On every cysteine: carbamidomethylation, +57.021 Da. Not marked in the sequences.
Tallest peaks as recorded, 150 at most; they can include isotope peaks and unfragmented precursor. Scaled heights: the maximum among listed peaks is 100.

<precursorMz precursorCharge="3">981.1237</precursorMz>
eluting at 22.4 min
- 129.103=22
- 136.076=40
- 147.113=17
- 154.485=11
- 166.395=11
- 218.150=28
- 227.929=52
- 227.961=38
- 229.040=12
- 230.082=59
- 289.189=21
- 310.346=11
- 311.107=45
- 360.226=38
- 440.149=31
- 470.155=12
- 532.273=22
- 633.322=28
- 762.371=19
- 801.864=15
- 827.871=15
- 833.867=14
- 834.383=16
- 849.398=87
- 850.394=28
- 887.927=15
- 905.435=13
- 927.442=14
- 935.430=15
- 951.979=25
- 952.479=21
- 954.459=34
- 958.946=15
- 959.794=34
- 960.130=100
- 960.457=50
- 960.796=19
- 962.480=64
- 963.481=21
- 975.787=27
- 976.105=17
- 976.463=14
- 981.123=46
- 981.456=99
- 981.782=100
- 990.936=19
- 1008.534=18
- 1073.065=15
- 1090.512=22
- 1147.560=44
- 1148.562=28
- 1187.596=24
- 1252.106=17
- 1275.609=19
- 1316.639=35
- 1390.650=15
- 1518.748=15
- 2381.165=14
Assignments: 147.113 -> y1 +K | 218.150 -> y2 +A | 289.189 -> y3 +A | 360.226 -> y4 +A | 532.273 -> y6 +GD | 633.322 -> y7 +T | 762.371 -> y8 +E | 849.398 -> y9 +S | 962.480 -> y10 +L | 1147.560 -> y12 +GQ | 1275.609 -> y13 +Q | 1390.650 -> y14 +D | 887.927 -> y19++ | 951.979 -> y20++ +K | 1008.534 -> y21++ +L | 311.107 -> b2 +YM(ox) | 440.149 -> b3 +E | 833.867 -> b15++ | 1090.512 -> b20++ | 129.103 -> y1-H2O | 959.794 -> parent-CH4SO+++ | 981.123 -> parent+++ | 136.076 -> immonium Y | 952.479 -> y20++ 13C | 960.130 -> parent-CH4SO+++ 13C | 960.457 -> parent-CH4SO+++ 13C2 | 960.796 -> parent-CH4SO+++ 13C3 | 963.481 -> y10 13C | 981.456 -> parent+++ 13C | 981.782 -> parent+++ 13C2 | 1148.562 -> y12 13C
Putative peptide: YM(ox)EENDQLKKGAAGDQGQLSETGDAAAK
Confidence: almost certain, 99%
Other possibilities: none
PTMs: oxidation on M2
Formula: C120H193N35O49S
Calculated mass: 2940.3407 Da
Cleavages seen: 17 of 27
Source protein: B-cell receptor-associated protein (Bcap31, A0AAX6SFM9)
Position in protein: 172-199
Organism: Heterocephalus glaber
Neutral mass: 2940.349 Da
Order not fixed by the main ion series: Y1-M2, E4-Q7, K10-G14, G17-Q18, G23-D24

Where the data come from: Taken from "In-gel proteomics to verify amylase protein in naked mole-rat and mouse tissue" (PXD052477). Species listed for the study: Mus musculus and Heterocephalus glaber. Sample details: extract: in-gel tryptic digest. Proteins were subjected to digestion with trypsin. Spectra were recorded on Orbitrap Exploris 480 using HCD fragmentation.